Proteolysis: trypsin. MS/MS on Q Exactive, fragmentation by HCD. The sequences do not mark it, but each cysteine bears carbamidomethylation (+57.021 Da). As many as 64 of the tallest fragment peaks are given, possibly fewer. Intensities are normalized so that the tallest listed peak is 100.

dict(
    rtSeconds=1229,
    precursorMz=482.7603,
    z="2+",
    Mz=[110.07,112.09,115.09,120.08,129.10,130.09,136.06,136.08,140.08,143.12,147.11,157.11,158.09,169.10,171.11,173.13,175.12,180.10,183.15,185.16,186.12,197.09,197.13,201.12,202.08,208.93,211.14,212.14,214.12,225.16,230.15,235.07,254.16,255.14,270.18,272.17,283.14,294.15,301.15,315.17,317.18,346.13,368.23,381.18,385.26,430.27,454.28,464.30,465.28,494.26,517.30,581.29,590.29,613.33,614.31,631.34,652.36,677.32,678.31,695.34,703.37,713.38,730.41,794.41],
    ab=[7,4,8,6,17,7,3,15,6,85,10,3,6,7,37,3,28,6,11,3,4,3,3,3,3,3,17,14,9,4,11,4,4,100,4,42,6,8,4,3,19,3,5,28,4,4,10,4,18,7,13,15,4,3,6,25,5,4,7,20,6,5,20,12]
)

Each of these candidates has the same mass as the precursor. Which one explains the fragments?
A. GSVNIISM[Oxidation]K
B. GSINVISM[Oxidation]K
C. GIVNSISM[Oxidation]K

Choice C, GIVNSISM[Oxidation]K. Number of matched b and y ions: 4 for A, 4 for B and 8 for C.

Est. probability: 0.99
Assignments: {"129.10": "y1-H2O+", "130.09": "y1-NH3+", "143.12": "a2+", "147.11": "y1+", "171.11": "b2+", "230.15": "y2-CH4SO+", "270.18": "b3+", "283.14": "int. VNS-H2O", "294.15": "y2+", "301.15": "int. VNS", "315.17": "int. NSI", "317.18": "y3-CH4SO+", "381.18": "y3+", "430.27": "y4-CH4SO+", "494.26": "y4+", "517.30": "y5-CH4SO+", "581.29": "y5+", "631.34": "y6-CH4SO+", "677.32": "y6-H2O+", "678.31": "y6-NH3+", "695.34": "y6+", "730.41": "y7-CH4SO+"}